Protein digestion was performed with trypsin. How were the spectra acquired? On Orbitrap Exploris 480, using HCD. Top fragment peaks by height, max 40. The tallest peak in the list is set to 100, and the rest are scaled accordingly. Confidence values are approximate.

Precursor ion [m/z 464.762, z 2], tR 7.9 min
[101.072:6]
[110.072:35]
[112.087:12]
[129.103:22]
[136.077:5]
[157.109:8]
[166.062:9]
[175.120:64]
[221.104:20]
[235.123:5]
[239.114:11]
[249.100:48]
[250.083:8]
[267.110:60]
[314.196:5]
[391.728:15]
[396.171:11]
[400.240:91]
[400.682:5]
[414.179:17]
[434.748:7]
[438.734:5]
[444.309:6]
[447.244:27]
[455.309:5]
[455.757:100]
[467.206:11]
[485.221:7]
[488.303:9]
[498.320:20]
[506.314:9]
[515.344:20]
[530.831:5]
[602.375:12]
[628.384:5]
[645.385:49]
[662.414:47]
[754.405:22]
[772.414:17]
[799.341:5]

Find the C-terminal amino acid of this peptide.
Residue: arginine (R).

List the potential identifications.
EHFAIRR (prob. 0.99)

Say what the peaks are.
110.072,H immonium
112.087,R-NH3 immonium
157.109,y(1)-H2O
175.120,y(1)
239.114,a(2)
249.100,b(2)-H2O
267.110,b(2)
314.196,y(2)-NH3
391.728,y(6)-NH3^2+
396.171,b(3)-H2O
400.240,y(6)^2+
414.179,b(3)
444.309,y(3)
455.757,precursor-H2O^2+
467.206,b(4)-H2O
485.221,b(4)
488.303,int FAIR
498.320,y(4)-NH3
515.344,y(4)
645.385,y(5)-NH3
662.414,y(5)
754.405,b(6)

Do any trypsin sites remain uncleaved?
Uncut after R6; total 1.

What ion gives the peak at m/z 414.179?
The peak at m/z 414.179 comes from b(3), that is, the first 3 residues (EHF), charge 1+.

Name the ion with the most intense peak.
The peak at m/z 455.757 is assigned to precursor-H2O^2+, which represents the whole peptide after loss of water.